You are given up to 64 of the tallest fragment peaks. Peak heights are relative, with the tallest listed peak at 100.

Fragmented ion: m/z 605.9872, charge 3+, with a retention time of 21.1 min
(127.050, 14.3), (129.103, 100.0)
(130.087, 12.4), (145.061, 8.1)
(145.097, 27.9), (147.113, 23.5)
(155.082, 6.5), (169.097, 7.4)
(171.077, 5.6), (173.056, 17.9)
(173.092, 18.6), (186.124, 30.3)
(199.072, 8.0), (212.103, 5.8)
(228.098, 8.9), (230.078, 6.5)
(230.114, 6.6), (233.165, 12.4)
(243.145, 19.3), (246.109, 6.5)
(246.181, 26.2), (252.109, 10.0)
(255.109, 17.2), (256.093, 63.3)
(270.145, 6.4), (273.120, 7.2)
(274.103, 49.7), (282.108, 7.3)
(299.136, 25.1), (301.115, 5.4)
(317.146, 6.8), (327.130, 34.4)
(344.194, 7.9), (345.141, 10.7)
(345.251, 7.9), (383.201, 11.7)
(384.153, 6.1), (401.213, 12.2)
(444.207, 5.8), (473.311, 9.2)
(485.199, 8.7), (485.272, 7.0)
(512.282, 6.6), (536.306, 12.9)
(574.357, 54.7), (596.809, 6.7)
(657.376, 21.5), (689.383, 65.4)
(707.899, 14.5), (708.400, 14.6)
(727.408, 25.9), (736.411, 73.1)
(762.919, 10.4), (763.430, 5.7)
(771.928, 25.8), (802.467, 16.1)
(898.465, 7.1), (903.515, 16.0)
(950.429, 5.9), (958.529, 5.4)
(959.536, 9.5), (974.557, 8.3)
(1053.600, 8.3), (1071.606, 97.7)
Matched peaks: [(147.113, "y1 +K"), (246.181, "y2 +V"), (345.251, "y3 +V"), (473.311, "y5 +GA"), (574.357, "y6 +T"), (689.383, "y7 +N[+0.9840]"), (802.467, "y8 +L"), (903.515, "y9 +T"), (974.557, "y10 +A"), (1071.606, "y11 +P"), (536.306, "y11^2"), (657.376, "y14^2 +GGK"), (707.899, "y15^2 +T"), (736.411, "y16^2 +G"), (771.928, "y17^2 +A"), (173.056, "b2 +GD"), (274.103, "b3 +T"), (345.141, "b4 +A"), (129.103, "y1-18"), (130.087, "y1-17"), (1053.600, "y11-18"), (727.408, "y16-18^2"), (762.919, "y17-18^2"), (256.093, "b3-18"), (327.130, "b4-18"), (384.153, "b5-18"), (485.199, "b6-18"), (145.061, "a2"), (246.109, "a3"), (317.146, "a4"), (145.097, "internal TA-28"), (155.082, "internal TA-18"), (169.097, "internal PA"), (173.092, "internal TA"), (186.124, "internal GK"), (212.103, "internal TAG-18"), (230.114, "internal TAG"), (243.145, "internal GGK"), (270.145, "internal PAT"), (273.120, "internal GTGG"), (344.194, "internal TGGK"), (708.400, "y15^2 isotope"), (763.430, "y17-18^2 isotope")]
First choice: GDTAGTGGKPATLN[+0.9840]TGAVVK (confidence 0.99)
Intensity explained: 84%; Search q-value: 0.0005; Protein: Elongation factor P (efp, Q7MZX9); Taxon: Photorhabdus laumondii; Neutral mass: 1814.940 Da; Residues the ladder does not order: G1-D2, G7-K9, G16-A17

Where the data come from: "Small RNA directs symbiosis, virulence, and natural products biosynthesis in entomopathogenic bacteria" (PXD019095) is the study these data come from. The sample material stems from Photorhabdus laumondii. The sample was digested using trypsin. MS used: Q Exactive.